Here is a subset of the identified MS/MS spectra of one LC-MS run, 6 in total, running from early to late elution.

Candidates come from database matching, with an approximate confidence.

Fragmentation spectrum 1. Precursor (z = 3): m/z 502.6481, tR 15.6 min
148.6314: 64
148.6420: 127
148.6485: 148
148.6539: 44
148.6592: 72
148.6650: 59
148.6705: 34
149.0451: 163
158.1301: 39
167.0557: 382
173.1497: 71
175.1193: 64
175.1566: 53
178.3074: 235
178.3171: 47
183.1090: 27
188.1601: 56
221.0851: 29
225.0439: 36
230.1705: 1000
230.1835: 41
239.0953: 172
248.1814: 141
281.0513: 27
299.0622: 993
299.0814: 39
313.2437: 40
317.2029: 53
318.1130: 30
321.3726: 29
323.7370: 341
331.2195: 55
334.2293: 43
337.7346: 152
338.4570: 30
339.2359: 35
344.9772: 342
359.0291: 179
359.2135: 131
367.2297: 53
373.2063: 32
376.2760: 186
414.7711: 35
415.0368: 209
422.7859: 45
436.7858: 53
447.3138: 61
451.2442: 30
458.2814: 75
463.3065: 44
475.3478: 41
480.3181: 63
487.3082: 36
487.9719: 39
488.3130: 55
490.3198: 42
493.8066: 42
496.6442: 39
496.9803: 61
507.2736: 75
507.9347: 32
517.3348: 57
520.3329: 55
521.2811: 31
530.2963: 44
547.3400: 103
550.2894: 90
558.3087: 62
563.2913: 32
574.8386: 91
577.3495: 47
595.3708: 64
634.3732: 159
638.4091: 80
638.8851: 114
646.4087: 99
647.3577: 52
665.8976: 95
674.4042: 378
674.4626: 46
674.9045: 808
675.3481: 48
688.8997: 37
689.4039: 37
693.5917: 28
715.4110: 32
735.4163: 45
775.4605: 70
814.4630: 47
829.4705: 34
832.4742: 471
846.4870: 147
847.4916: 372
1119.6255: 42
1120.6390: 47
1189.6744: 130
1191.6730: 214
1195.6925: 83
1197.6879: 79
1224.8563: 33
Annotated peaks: 376.2760 y1 | 463.3065 y2 | 520.3329 y3 | 577.3495 y4 | 634.3732 y5 | 735.4163 y6 | 832.4742 y7 | 595.3708 y8 2+ | 317.2029 b1 | 674.4626 b2 | 337.7346 b2 2+ | 436.7858 b4 2+ | 493.8066 b6 2+ | 359.2135 y6-H2O 2+ | 814.4630 y7-H2O | 496.6442 prec-H2O 3+ | 230.1705 intact tag | 496.9803 prec-H2O 3+ iso1
Best match: [TMT6plex]-SK[TMT6plex]PTGGGSK[TMT6plex] (0.90)
Theoretical neutral mass: 1504.9182 Da; Cleavages seen: 8 of 8; Measured neutral mass: 1504.922 Da

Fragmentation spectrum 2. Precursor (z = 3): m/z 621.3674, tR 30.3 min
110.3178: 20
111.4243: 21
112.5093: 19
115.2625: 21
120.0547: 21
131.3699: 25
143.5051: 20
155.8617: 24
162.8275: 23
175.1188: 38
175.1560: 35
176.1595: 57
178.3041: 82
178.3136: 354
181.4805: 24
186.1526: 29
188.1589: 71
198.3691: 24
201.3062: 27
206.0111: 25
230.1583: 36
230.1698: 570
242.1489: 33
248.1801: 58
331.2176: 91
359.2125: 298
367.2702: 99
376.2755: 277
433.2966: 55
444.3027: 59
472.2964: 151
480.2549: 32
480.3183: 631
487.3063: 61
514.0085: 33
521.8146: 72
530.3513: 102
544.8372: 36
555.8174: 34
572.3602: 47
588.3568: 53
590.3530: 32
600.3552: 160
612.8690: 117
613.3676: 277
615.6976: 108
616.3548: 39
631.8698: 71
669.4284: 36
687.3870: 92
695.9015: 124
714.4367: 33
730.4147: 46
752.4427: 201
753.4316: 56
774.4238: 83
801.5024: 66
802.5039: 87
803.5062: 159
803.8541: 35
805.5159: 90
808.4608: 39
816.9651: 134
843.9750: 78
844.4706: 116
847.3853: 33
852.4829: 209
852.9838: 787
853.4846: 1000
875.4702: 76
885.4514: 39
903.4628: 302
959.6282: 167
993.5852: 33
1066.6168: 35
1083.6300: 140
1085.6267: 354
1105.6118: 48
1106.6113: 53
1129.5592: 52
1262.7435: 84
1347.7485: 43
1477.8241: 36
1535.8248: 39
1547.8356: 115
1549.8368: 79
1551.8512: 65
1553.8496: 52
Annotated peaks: 376.2755 y1 | 367.2702 y2 2+ | 959.6282 y4 | 480.3183 y4 2+ | 544.8372 y5 2+ | 588.3568 y6 2+ | 1262.7435 y7 | 631.8698 y7 2+ | 695.9015 y8 2+ | 752.4427 y9 2+ | 359.2125 b1 | 472.2964 b2 | 600.3552 b3 | 687.3870 b4 | 774.4238 b5 | 903.4628 b6 | 1129.5592 b8 | 885.4514 b6-H2O | 331.2176 a1 | 444.3027 a2 | 572.3602 a3 | 875.4702 a6 | 230.1698 intact tag
Best match: [TMT6plex]-ELQSSEPEK[TMT6plex]K[TMT6plex] (0.99)
Theoretical neutral mass: 1861.0765 Da; Cleavages seen: 8 of 9; Measured neutral mass: 1861.080 Da

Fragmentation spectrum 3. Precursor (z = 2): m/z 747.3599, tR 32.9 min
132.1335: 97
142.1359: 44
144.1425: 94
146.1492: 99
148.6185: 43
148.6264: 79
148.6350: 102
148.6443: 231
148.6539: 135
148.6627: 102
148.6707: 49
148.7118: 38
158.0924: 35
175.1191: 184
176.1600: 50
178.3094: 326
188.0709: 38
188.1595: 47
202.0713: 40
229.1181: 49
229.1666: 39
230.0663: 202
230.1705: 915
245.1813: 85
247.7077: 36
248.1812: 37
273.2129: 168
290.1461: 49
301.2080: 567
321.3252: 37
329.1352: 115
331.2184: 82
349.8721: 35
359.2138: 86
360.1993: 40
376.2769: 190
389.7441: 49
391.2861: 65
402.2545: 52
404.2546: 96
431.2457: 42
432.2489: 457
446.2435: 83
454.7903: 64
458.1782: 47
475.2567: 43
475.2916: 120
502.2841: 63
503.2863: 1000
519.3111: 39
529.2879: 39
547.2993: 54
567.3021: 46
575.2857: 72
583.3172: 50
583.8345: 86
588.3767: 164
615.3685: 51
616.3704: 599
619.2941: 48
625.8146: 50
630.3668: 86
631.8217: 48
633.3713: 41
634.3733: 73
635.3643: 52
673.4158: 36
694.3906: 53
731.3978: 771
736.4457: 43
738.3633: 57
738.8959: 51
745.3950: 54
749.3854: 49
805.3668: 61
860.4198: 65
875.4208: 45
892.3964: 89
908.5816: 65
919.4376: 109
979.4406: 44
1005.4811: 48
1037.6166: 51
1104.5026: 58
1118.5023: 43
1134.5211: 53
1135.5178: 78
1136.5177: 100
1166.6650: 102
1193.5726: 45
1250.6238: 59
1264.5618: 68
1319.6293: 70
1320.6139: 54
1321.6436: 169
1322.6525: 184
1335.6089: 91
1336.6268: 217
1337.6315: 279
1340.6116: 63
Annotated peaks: 175.1191 y1 | 360.1993 y3 | 875.4208 y8 | 1135.5178 y10 | 359.2138 b1 | 619.2941 b3 | 805.3668 b5 | 892.3964 b6 | 1005.4811 b7 | 1134.5211 b8 | 158.0924 y1-NH3 | 331.2184 a1 | 738.3633 prec-H2O 2+ | 230.1705 intact tag | 1136.5177 y10 iso1
Best match: [TMT6plex]-EMEGESLEANR (0.90)
Theoretical neutral mass: 1492.7031 Da; Cleavages seen: 7 of 10; Measured neutral mass: 1492.705 Da

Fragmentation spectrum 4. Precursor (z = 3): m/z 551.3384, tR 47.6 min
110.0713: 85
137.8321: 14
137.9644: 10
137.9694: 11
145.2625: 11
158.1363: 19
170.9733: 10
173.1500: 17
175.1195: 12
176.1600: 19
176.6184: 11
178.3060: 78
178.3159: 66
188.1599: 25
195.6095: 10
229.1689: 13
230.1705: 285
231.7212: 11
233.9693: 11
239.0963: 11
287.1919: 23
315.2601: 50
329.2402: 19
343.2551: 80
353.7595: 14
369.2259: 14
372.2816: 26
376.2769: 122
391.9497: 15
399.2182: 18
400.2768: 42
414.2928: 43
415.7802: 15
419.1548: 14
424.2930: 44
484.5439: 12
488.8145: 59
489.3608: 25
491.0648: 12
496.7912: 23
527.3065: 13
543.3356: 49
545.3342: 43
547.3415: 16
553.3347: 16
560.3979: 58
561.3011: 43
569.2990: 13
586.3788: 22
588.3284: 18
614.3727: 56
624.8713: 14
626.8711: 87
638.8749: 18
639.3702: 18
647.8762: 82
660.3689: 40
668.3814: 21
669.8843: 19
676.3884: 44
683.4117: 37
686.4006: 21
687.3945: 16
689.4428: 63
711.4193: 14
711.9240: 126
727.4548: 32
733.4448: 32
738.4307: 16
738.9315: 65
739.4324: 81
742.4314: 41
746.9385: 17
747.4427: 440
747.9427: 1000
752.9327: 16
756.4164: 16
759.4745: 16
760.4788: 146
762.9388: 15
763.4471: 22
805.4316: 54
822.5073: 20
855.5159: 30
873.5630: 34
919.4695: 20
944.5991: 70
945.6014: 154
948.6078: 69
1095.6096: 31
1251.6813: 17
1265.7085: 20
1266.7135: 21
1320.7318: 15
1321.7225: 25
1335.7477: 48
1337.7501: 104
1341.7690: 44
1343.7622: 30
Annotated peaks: 376.2769 y1 | 424.2930 y3 2+ | 488.8145 y4 2+ | 553.3347 y5 2+ | 369.2259 y5 3+ | 626.8711 y6 2+ | 683.4117 y7 2+ | 287.1919 b1 | 400.2768 b2 | 547.3415 b3 | 676.3884 b4 | 805.4316 b5 | 919.4695 b6 | 638.8749 b7 2+ | 415.7802 y3-NH3 2+ | 372.2816 a2 | 545.3342 prec-H2O 3+ | 230.1705 intact tag
Best match: [TMT6plex]-GIFEENK[TMT6plex]K[TMT6plex] (0.90)
Theoretical neutral mass: 1650.9913 Da; Cleavages seen: 7 of 7; Measured neutral mass: 1650.993 Da

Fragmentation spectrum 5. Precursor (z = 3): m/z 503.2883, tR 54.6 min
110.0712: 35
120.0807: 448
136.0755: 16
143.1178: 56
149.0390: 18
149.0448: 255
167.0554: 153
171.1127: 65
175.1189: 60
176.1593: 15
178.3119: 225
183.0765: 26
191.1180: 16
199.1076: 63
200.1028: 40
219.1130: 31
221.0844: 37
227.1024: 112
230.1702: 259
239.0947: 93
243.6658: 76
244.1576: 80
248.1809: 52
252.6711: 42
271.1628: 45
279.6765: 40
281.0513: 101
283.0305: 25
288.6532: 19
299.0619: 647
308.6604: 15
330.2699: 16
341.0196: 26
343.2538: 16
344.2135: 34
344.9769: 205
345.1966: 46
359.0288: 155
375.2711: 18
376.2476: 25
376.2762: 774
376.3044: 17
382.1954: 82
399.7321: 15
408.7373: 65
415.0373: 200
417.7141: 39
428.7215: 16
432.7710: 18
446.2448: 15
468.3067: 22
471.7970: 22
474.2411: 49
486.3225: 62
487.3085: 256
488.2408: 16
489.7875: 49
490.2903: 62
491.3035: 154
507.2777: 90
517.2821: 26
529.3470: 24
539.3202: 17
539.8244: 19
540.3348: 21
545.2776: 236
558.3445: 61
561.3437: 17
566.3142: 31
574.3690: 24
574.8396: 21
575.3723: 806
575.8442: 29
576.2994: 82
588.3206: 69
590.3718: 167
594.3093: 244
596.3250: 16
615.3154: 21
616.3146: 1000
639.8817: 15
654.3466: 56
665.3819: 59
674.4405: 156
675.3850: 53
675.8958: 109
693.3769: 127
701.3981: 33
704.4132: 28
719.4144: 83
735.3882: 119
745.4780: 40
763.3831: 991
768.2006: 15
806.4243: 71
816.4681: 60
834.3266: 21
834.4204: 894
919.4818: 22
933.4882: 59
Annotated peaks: 376.2762 y1 | 252.6711 y2 2+ | 575.3723 y3 | 674.4405 y4 | 745.4780 y5 | 345.1966 b1 | 474.2411 b2 | 545.2776 b3 | 616.3146 b4 | 763.3831 b5 | 834.4204 b6 | 933.4882 b7 | 486.3225 y2-H2O | 487.3085 y2-NH3 | 244.1576 y2-NH3 2+ | 558.3445 y3-NH3 | 279.6765 y3-NH3 2+ | 446.2448 a2 | 517.2821 a3 | 588.3206 a4 | 735.3882 a5 | 806.4243 a6 | 143.1178 AV-CO internal | 171.1127 AV internal | 191.1180 AF-CO internal | 200.1028 AQ internal | 219.1130 AF internal | 120.0807 imm. F | 230.1702 intact tag
Best match: [TMT6plex]-DEAAFAVAQK[TMT6plex] (0.99)
Theoretical neutral mass: 1506.8448 Da; Cleavages seen: 9 of 9; Measured neutral mass: 1506.843 Da

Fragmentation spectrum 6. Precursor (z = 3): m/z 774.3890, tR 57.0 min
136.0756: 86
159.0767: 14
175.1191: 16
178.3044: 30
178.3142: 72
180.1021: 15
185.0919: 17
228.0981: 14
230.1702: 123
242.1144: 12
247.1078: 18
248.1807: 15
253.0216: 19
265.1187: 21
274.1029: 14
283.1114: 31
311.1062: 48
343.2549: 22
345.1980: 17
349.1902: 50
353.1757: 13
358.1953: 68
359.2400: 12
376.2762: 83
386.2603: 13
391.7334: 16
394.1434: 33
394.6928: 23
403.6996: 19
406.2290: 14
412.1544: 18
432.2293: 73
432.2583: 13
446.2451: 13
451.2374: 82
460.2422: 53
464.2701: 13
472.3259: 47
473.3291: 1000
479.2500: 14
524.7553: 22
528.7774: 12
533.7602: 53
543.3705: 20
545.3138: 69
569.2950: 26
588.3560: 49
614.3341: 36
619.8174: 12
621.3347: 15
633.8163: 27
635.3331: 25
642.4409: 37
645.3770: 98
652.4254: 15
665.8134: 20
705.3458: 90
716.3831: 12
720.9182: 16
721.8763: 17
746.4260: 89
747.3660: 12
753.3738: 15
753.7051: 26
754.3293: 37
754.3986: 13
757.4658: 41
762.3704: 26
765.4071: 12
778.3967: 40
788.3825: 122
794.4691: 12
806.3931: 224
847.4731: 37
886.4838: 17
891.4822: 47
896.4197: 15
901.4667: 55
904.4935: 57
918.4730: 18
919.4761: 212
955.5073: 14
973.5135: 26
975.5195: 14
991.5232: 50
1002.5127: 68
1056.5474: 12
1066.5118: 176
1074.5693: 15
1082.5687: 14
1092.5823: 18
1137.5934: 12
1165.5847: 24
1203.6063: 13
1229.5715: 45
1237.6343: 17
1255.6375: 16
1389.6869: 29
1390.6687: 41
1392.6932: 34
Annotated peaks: 376.2762 y1 | 473.3291 y2 | 588.3560 y3 | 645.3770 y4 | 746.4260 y5 | 847.4731 y6 | 904.4935 y7 | 991.5232 y8 | 1092.5823 y9 | 1255.6375 y10 | 432.2293 b2 | 545.3138 b3 | 705.3458 b4 | 806.3931 b5 | 919.4761 b6 | 1066.5118 b7 | 1229.5715 b8 | 886.4838 y7-H2O | 973.5135 y8-H2O | 1074.5693 y9-H2O | 1237.6343 y10-H2O | 788.3825 b5-H2O | 901.4667 b6-H2O | 1002.5127 b7-CH4SO | 1165.5847 b8-CH4SO | 778.3967 a5 | 891.4822 a6 | 159.0767 GT internal | 247.1078 YT-H2O internal | 265.1187 YT internal | 274.1029 TGD internal | 283.1114 M[Oxidation]Y-CO internal | 311.1062 M[Oxidation]Y internal | 394.1434 M[Oxidation]YT-H2O internal | 412.1544 M[Oxidation]YT internal | 136.0756 imm. Y | 230.1702 intact tag
Best match: [TMT6plex]-SDIC[Carbamidomethyl]TIM[Oxidation]YTSGTTGDPK[TMT6plex] (0.99)
Theoretical neutral mass: 2320.1332 Da; Cleavages seen: 15 of 16; Measured neutral mass: 2320.145 Da

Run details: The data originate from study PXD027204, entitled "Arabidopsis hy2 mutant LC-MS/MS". The sample material stems from Arabidopsis thaliana. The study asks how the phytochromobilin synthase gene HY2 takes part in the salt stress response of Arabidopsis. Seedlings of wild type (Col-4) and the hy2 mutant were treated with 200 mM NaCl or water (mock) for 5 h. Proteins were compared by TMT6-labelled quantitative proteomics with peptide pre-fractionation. Seedlings lysed in urea/SDS buffer, FASP digestion, TMT6 labelling, offline pre-fractionation on Ultimate 3000, nano-LC-MS/MS on Orbitrap Fusion Lumos with EASY-nLC; Proteome Discoverer 2.1 and Scaffold Q+. Experimental condition: strain: Col-4; material: seedlings; genotype: wild type; medium: half-strength Murashige and Skoog, 1% sucrose, agar; fraction: 5. The digest was prepared with trypsin. The measurements used Orbitrap Fusion Lumos as the mass spectrometer and HCD for fragmentation.